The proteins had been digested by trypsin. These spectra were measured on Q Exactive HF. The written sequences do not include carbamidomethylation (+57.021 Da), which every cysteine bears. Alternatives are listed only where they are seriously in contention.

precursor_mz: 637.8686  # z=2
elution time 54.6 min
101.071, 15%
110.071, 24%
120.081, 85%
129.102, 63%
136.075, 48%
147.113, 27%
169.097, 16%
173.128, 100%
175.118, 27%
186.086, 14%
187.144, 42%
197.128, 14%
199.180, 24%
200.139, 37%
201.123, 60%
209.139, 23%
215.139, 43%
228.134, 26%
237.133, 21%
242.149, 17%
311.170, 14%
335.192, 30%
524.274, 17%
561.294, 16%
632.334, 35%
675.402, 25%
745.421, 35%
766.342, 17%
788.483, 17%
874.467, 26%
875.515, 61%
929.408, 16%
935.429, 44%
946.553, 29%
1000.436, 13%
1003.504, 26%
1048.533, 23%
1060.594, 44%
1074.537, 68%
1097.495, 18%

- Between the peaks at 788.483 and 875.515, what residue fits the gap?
  gap=87.032; residue=serine (S); residue mass=87.032

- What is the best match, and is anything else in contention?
  LTNASLNLISTK
Assignment confidence: very strong

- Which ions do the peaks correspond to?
  129.102 [y1-H2O], 875.515 [y8], 1060.594 [y10], 215.139 [b2], 187.144 [a2], 335.192 [y3], 946.553 [y9], 147.113 [y1], 675.402 [y6], 788.483 [y7], 197.128 [b2-H2O], 311.170 [b3-H2O]

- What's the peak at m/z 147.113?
  m/z 147.113 is due to y1, that is, the last residue (K), charge 1+.